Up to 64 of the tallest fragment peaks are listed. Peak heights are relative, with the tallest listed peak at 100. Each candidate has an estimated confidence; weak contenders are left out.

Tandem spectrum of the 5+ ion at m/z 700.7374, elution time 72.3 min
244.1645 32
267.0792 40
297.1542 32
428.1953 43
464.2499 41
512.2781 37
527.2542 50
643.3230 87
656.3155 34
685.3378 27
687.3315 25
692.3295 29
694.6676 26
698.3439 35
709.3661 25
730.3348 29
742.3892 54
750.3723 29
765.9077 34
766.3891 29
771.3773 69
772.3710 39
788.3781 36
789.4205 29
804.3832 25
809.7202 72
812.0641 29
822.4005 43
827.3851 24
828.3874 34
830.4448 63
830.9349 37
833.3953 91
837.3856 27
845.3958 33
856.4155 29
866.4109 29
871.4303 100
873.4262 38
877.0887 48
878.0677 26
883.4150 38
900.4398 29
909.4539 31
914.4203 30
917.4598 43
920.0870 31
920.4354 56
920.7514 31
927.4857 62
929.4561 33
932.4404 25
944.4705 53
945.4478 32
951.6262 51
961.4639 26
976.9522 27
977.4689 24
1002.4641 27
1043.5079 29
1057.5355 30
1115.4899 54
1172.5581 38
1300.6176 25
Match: SKPGAAMVEMADGYAVDRAITHLNNNFM[Oxidation]FGQK [0.90]
Formula: C151H235N43O47S3; Calculated mass: 3498.6483 Da; Cleavages seen: 10 of 31; From protein: Heterogeneous nuclear ribonucleoprotein L (Hnrnpl, Q8R081); Measured neutral mass: 3498.651 Da; Order not fixed by the main ion series: S1-A6, G13-V16, D17-A19, I20-L23, N24-K32
Ions assigned: {"internal PGAA": 297.1542, "internal PGAAM": 428.1953, "b6": 512.2781, "y13³⁺": 527.2542, "b7": 643.3230, "y6-CH4SO": 709.3661, "b8": 742.3892, "y20³⁺": 771.3773, "y21³⁺": 809.7202, "y22³⁺": 833.3953, "b9": 871.4303, "y23³⁺": 877.0887, "y24³⁺": 920.0870, "y16²⁺": 961.4639, "b10": 1002.4641, "y9": 1115.4899}

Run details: Source species: Mus musculus. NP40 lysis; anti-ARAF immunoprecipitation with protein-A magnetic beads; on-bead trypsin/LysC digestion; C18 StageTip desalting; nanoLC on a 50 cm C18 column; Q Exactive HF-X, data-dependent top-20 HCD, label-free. Experimental condition: strain: NRAS-mutated mouse melanoma cells; material: cultured melanoma cells; medium: HAM F-12 with 10% fetal bovine serum; extract: anti-ARAF immunoprecipitation, on-bead tryptic digest. Protein cleavage by trypsin. Fragment spectra were generated by HCD and measured on Q Exactive HF-X.